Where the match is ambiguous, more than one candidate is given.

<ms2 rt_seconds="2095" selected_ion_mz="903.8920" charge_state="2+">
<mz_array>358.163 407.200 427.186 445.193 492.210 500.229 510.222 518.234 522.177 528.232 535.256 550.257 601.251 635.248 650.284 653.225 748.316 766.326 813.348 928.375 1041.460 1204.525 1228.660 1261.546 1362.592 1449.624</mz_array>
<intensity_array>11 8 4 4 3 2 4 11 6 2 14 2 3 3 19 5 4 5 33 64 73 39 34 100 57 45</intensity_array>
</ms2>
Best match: LDESTGYIDYDQMEK
How sure: almost certain, 99%
Alternatives: none close
Fragment annotation: 407.200 (y3); 535.256 (y4); 650.284 (y5); 813.348 (y6); 928.375 (y7); 1041.460 (y8); 1204.525 (y9); 1261.546 (y10); 1362.592 (y11); 1449.624 (y12); 358.163 (b3); 445.193 (b4); 766.326 (b7); 518.234 (y4-NH3); 427.186 (b4-H2O); 528.232 (b5-H2O); 748.316 (b7-H2O)

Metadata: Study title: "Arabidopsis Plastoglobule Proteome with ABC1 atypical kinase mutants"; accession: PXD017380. The sample under study is from Arabidopsis thaliana. Sample details: strain: Col-0; time: 2.5 weeks growth; medium: soil, 16 hour photoperiod. The digestion used trypsin. Measured on Q Exactive.